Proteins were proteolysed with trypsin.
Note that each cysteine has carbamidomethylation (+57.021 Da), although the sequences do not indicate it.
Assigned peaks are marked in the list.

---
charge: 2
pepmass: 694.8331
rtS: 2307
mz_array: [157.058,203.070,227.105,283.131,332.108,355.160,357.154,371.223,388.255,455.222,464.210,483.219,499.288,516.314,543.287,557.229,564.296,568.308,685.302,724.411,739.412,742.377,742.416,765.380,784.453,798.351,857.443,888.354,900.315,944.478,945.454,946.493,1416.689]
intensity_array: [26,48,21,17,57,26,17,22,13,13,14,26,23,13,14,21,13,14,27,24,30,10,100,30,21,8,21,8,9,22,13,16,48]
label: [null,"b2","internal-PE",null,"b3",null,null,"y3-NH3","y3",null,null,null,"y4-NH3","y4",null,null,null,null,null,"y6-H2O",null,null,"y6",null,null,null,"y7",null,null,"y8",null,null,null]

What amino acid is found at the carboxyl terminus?
Lysine [K].

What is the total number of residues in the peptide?
The peptide is 12 residues long.

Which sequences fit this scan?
{"SDEISDPEQQIK": "99%"}

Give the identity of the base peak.
The identity of the m/z 742.416 peak is y6: the last 6 residues (PEQQIK), charge 1+.

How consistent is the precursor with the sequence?
Since the calculated m/z is 694.8306, the error works out to +3.6 ppm.

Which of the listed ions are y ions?
y3, y4, y6, y7 and y8.